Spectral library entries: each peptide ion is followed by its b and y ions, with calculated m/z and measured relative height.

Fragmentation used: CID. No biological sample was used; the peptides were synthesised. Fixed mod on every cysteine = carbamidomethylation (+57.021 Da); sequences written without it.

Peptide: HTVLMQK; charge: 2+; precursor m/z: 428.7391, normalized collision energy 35
[
147.113 / 25 [y(1)]
226.137 / 3 [b(4)(2+)]
239.114 / 58 [b(2)]
260.152 / 6 [y(4)(2+)]
275.171 / 10 [y(2)]
291.657 / 2 [b(5)(2+)]
338.182 / 8 [b(3)]
355.686 / 9 [b(6)(2+)]
406.212 / 31 [y(3)]
451.266 / 23 [b(4)]
519.296 / 21 [y(4)]
582.307 / 34 [b(5)]
618.364 / 100 [y(5)]
710.365 / 62 [b(6)]
719.412 / 96 [y(6)]
]

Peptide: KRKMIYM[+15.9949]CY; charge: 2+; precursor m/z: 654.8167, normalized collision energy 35
[
272.673 / 1 [b(4)(2+)]
285.203 / 15 [b(2)]
342.112 / 70 [y(2)]
410.747 / 5 [b(6)(2+)]
413.298 / 13 [b(3)]
484.264 / 17 [b(7)(2+)]
489.147 / 54 [y(3)]
512.719 / 6 [y(7)(2+)]
544.339 / 38 [b(4)]
564.280 / 100 [b(8)(2+)]
590.769 / 30 [y(8)(2+)]
657.423 / 12 [b(5)]
765.295 / 10 [y(5)]
820.486 / 77 [b(6)]
896.335 / 5 [y(6)]
967.522 / 60 [b(7)]
1024.430 / 25 [y(7)]
1127.552 / 1 [b(8)]
1180.531 / 8 [y(8)]
]

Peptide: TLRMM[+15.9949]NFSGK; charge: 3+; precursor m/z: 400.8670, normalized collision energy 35
[
146.087 / 1 [y(3)(2+)]
147.113 / 1 [y(1)]
186.124 / 1 [b(3)(2+)]
204.134 / 4 [y(2)]
215.139 / 11 [b(2)]
219.621 / 1 [y(4)(2+)]
276.642 / 2 [y(5)(2+)]
291.166 / 13 [y(3)]
325.162 / 4 [b(5)(2+)]
350.160 / 4 [y(6)(2+)]
371.240 / 2 [b(3)]
382.183 / 15 [b(6)(2+)]
415.680 / 1 [y(7)(2+)]
438.235 / 26 [y(4)]
455.717 / 6 [b(7)(2+)]
493.731 / 100 [y(8)(2+)]
499.233 / 2 [b(8)(2+)]
502.281 / 1 [b(4)]
527.744 / 2 [b(9)(2+)]
550.273 / 16 [y(9)(2+)]
552.278 / 12 [y(5)]
649.316 / 2 [b(5)]
699.313 / 1 [y(6)]
763.359 / 1 [b(6)]
830.354 / 1 [y(7)]
]

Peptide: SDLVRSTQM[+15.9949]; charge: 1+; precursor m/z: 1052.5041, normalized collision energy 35
[
294.112 / 1 [y(2)]
316.150 / 1 [b(3)]
395.159 / 1 [y(3)]
415.219 / 2 [b(4)]
482.192 / 1 [y(4)]
571.320 / 10 [b(5)]
638.293 / 1 [y(5)]
658.352 / 2 [b(6)]
737.361 / 1 [y(6)]
759.400 / 4 [b(7)]
850.445 / 100 [y(7)]
887.458 / 30 [b(8)]
965.472 / 1 [y(8)]
]

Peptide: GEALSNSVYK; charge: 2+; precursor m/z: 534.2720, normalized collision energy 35
[
187.071 / 19 [b(2)]
258.108 / 30 [b(3)]
310.176 / 15 [y(2)]
371.193 / 28 [b(4)]
405.721 / 1 [y(7)(2+)]
409.245 / 4 [y(3)]
441.240 / 20 [y(8)(2+)]
458.225 / 10 [b(5)]
496.277 / 8 [y(4)]
505.761 / 2 [y(9)(2+)]
572.267 / 3 [b(6)]
610.320 / 20 [y(5)]
659.299 / 2 [b(7)]
697.352 / 100 [y(6)]
758.368 / 6 [b(8)]
810.436 / 39 [y(7)]
881.473 / 53 [y(8)]
921.431 / 8 [b(9)]
]

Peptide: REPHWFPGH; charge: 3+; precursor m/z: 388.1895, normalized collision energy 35
[
156.077 / 16 [y(1)]
213.098 / 3 [y(2)]
229.113 / 1 [y(4)(2+)]
260.635 / 25 [b(4)(2+)]
286.151 / 62 [b(2)]
310.151 / 26 [y(3)]
322.153 / 12 [y(5)(2+)]
353.675 / 30 [b(5)(2+)]
427.209 / 25 [b(6)(2+)]
439.209 / 100 [y(7)(2+)]
457.219 / 23 [y(4)]
475.735 / 2 [b(7)(2+)]
504.246 / 23 [b(8)(2+)]
520.263 / 36 [b(4)]
643.299 / 18 [y(5)]
706.342 / 3 [b(5)]
780.358 / 1 [y(6)]
853.410 / 2 [b(6)]
877.410 / 1 [y(7)]
]

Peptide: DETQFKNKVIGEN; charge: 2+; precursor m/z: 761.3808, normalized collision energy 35
[
245.077 / 16 [b(2)]
262.103 / 3 [y(2)]
319.125 / 18 [y(3)]
330.190 / 1 [y(6)(2+)]
346.124 / 13 [b(3)]
375.177 / 1 [b(6)(2+)]
387.211 / 1 [y(7)(2+)]
432.198 / 37 [b(7)(2+)]
432.209 / 37 [y(4)]
451.259 / 1 [y(8)(2+)]
474.183 / 11 [b(4)]
496.246 / 3 [b(8)(2+)]
524.793 / 4 [y(9)(2+)]
531.277 / 13 [y(5)]
545.780 / 13 [b(9)(2+)]
588.822 / 22 [y(10)(2+)]
602.322 / 43 [b(10)(2+)]
621.251 / 38 [b(5)]
630.833 / 31 [b(11)(2+)]
639.346 / 86 [y(11)(2+)]
659.372 / 15 [y(6)]
695.354 / 88 [b(12)(2+)]
703.867 / 99 [y(12)(2+)]
749.346 / 6 [b(6)]
773.415 / 20 [y(7)]
863.389 / 16 [b(7)]
901.510 / 37 [y(8)]
991.484 / 28 [b(8)]
1048.579 / 33 [y(9)]
1090.553 / 65 [b(9)]
1176.637 / 3 [y(10)]
1203.637 / 100 [b(10)]
1260.658 / 12 [b(11)]
1277.685 / 2 [y(11)]
1389.701 / 2 [b(12)]
]

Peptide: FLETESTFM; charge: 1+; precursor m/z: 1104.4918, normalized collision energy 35
[
390.202 / 8 [b(3)]
398.174 / 2 [y(3)]
485.206 / 4 [y(4)]
491.250 / 18 [b(4)]
614.249 / 10 [y(5)]
620.293 / 55 [b(5)]
707.325 / 32 [b(6)]
715.297 / 23 [y(6)]
808.372 / 78 [b(7)]
844.339 / 12 [y(7)]
955.441 / 100 [b(8)]
957.423 / 3 [y(8)]
]

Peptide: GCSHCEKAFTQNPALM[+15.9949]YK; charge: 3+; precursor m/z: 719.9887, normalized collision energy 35
[
218.059 / 1 [b(2)]
221.579 / 1 [b(4)(2+)]
229.109 / 1 [y(3)(2+)]
305.091 / 1 [b(3)]
310.176 / 6 [y(2)]
321.170 / 1 [y(5)(2+)]
366.115 / 1 [b(6)(2+)]
369.696 / 5 [y(6)(2+)]
426.718 / 2 [y(7)(2+)]
430.163 / 5 [b(7)(2+)]
442.150 / 6 [b(4)]
457.212 / 12 [y(3)]
465.681 / 9 [b(8)(2+)]
490.747 / 2 [y(8)(2+)]
539.216 / 20 [b(9)(2+)]
541.271 / 6 [y(9)(2+)]
570.296 / 10 [y(4)]
589.740 / 12 [b(10)(2+)]
602.181 / 6 [b(5)]
614.805 / 5 [y(10)(2+)]
641.333 / 19 [y(5)]
650.324 / 3 [y(11)(2+)]
653.769 / 46 [b(11)(2+)]
710.790 / 77 [b(12)(2+)]
731.224 / 9 [b(6)]
738.385 / 100 [y(6)]
759.317 / 5 [b(13)(2+)]
778.893 / 15 [y(13)(2+)]
794.835 / 11 [b(14)(2+)]
851.377 / 17 [b(15)(2+)]
852.428 / 48 [y(7)]
858.908 / 34 [y(14)(2+)]
859.319 / 34 [b(7)]
924.895 / 18 [b(16)(2+)]
927.437 / 17 [y(15)(2+)]
930.356 / 8 [b(8)]
970.953 / 16 [y(16)(2+)]
980.487 / 15 [y(8)]
1050.969 / 1 [y(17)(2+)]
1077.424 / 10 [b(9)]
1081.535 / 15 [y(9)]
1178.472 / 4 [b(10)]
1228.603 / 5 [y(10)]
1299.640 / 2 [y(11)]
1306.530 / 2 [b(11)]
1420.573 / 2 [b(12)]
]

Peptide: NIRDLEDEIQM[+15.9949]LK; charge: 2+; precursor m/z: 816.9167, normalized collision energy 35
[
260.197 / 5 [y(2)]
371.198 / 2 [b(6)(2+)]
384.235 / 7 [b(3)]
389.212 / 3 [y(6)(2+)]
407.232 / 11 [y(3)]
446.726 / 1 [y(7)(2+)]
493.233 / 4 [b(8)(2+)]
499.262 / 15 [b(4)]
511.247 / 1 [y(8)(2+)]
535.291 / 8 [y(4)]
549.775 / 10 [b(9)(2+)]
612.346 / 7 [b(5)]
613.804 / 8 [b(10)(2+)]
625.303 / 1 [y(10)(2+)]
648.375 / 15 [y(5)]
687.322 / 23 [b(11)(2+)]
703.353 / 7 [y(11)(2+)]
741.389 / 38 [b(6)]
759.895 / 13 [y(12)(2+)]
777.417 / 61 [y(6)]
856.416 / 100 [b(7)]
892.444 / 18 [y(7)]
985.458 / 54 [b(8)]
1021.487 / 6 [y(8)]
1098.543 / 50 [b(9)]
1134.571 / 11 [y(9)]
1226.601 / 45 [b(10)]
1249.598 / 8 [y(10)]
1373.637 / 17 [b(11)]
1405.699 / 2 [y(11)]
1486.721 / 14 [b(12)]
]

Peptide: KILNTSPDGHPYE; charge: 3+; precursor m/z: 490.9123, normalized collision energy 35
[
148.060 / 2 [y(1)]
178.139 / 1 [b(3)(2+)]
235.160 / 1 [b(4)(2+)]
242.186 / 1 [b(2)]
273.121 / 1 [y(4)(2+)]
285.684 / 2 [b(5)(2+)]
311.124 / 10 [y(2)]
329.200 / 45 [b(6)(2+)]
355.270 / 3 [b(3)]
359.146 / 1 [y(6)(2+)]
377.727 / 1 [b(7)(2+)]
407.672 / 92 [y(7)(2+)]
408.177 / 31 [y(3)]
435.240 / 1 [b(8)(2+)]
451.188 / 23 [y(8)(2+)]
463.751 / 1 [b(9)(2+)]
469.313 / 3 [b(4)]
501.712 / 1 [y(9)(2+)]
532.280 / 2 [b(10)(2+)]
545.235 / 1 [y(4)]
558.733 / 1 [y(10)(2+)]
570.361 / 16 [b(5)]
580.807 / 3 [b(11)(2+)]
602.257 / 8 [y(5)]
615.275 / 2 [y(11)(2+)]
657.393 / 43 [b(6)]
662.338 / 15 [b(12)(2+)]
671.817 / 3 [y(12)(2+)]
717.284 / 3 [y(6)]
754.446 / 1 [b(7)]
814.337 / 100 [y(7)]
869.473 / 1 [b(8)]
901.369 / 1 [y(8)]
1002.416 / 1 [y(9)]
1063.553 / 1 [b(10)]
]

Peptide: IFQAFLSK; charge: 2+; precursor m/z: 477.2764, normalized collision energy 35
[
147.113 / 1 [y(1)]
234.145 / 8 [y(2)]
247.652 / 1 [y(4)(2+)]
261.160 / 31 [b(2)]
283.171 / 1 [y(5)(2+)]
347.200 / 8 [y(6)(2+)]
347.229 / 8 [y(3)]
389.218 / 11 [b(3)]
420.734 / 7 [y(7)(2+)]
460.255 / 4 [b(4)]
494.297 / 9 [y(4)]
565.334 / 30 [y(5)]
607.324 / 2 [b(5)]
693.393 / 100 [y(6)]
720.408 / 4 [b(6)]
807.440 / 1 [b(7)]
840.461 / 14 [y(7)]
]

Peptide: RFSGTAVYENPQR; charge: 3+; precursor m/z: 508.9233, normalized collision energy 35
[
175.119 / 8 [y(1)]
196.108 / 1 [b(3)(2+)]
200.619 / 7 [y(3)(2+)]
224.619 / 1 [b(4)(2+)]
257.640 / 6 [y(4)(2+)]
275.143 / 1 [b(5)(2+)]
303.178 / 4 [y(2)]
304.177 / 2 [b(2)]
310.661 / 9 [b(6)(2+)]
322.162 / 7 [y(5)(2+)]
360.195 / 67 [b(7)(2+)]
391.209 / 1 [b(3)]
400.230 / 53 [y(3)]
403.693 / 60 [y(6)(2+)]
441.727 / 43 [b(8)(2+)]
448.230 / 1 [b(4)]
453.227 / 14 [y(7)(2+)]
488.746 / 11 [y(8)(2+)]
506.248 / 1 [b(9)(2+)]
514.273 / 19 [y(4)]
549.278 / 9 [b(5)]
563.270 / 27 [b(10)(2+)]
567.781 / 1 [y(10)(2+)]
611.796 / 4 [b(11)(2+)]
620.315 / 77 [b(6)]
643.316 / 57 [y(5)]
675.826 / 22 [b(12)(2+)]
719.383 / 100 [b(7)]
806.379 / 62 [y(6)]
882.447 / 13 [b(8)]
905.448 / 2 [y(7)]
976.485 / 1 [y(8)]
1011.489 / 5 [b(9)]
1125.532 / 3 [b(10)]
]